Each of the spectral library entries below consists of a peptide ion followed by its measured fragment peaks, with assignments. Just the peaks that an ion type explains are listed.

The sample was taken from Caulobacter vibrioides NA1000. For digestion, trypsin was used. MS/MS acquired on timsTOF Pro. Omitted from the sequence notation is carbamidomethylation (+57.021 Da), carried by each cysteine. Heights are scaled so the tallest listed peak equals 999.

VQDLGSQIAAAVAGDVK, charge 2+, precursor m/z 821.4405
(343.16 997) = b3
(456.24 632) = b4
(472.24 226) = y5-NH3
(489.27 591) = y5
(513.27 252) = b5
(588.33 329) = y6
(600.30 256) = b6
(650.36 412) = y14²⁺
(728.36 839) = b7
(730.41 852) = y8
(801.44 999) = y9
(841.44 322) = b8
(914.53 980) = y10
(1129.62 295) = y12
(1186.63 485) = y13
(1397.75 421) = y15-NH3
Confidence: 99%

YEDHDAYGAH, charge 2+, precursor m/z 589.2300
(265.12 37) = a2
(385.66 34) = y7²⁺
(408.14 36) = b3
(447.20 37) = y4
(517.20 12) = a4
(518.24 32) = y5
(545.19 26) = b4
(580.22 45) = prec-H2O²⁺
(615.25 18) = y6-H2O
(633.26 120) = y6
(660.22 70) = b5
(703.27 14) = a6
(713.25 46) = b6-H2O
(731.26 30) = b6
(770.32 54) = y7
(867.34 16) = y8-H2O
(885.34 175) = y8
(894.33 50) = b7
(951.35 35) = b8
(994.39 21) = a9
(1014.39 72) = y9
(1022.38 89) = b9
(1177.45 999) = prec
Confidence: 99%